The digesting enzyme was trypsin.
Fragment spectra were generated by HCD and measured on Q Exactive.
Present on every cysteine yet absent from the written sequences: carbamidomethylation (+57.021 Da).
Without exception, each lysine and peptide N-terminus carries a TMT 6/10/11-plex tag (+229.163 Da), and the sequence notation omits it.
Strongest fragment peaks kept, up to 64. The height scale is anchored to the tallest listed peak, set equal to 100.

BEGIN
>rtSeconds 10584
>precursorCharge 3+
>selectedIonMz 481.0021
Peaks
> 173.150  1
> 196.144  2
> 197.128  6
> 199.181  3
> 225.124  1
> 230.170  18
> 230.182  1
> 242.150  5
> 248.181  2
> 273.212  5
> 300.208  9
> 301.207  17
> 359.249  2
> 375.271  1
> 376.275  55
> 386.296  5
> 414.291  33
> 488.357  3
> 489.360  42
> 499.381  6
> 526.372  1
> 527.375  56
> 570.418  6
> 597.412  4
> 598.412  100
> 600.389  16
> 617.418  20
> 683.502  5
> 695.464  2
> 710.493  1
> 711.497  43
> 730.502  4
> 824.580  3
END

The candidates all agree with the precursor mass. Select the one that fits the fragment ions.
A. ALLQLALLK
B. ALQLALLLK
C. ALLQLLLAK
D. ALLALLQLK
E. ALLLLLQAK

It's D: ALLALLQLK.

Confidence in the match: very high, 99%
Annotated peaks: 230.170 is cleaved tag; 242.150 is LQ internal; 273.212 is a1; 301.207 is b1; 359.249 is y1-NH3; 376.275 is y1; 386.296 is a2; 414.291 is b2; 489.360 is y2; 499.381 is a3; 527.375 is b3; 570.418 is a4; 598.412 is b4; 600.389 is y3-NH3; 617.418 is y3; 683.502 is a5; 711.497 is b5; 730.502 is y4; 824.580 is b6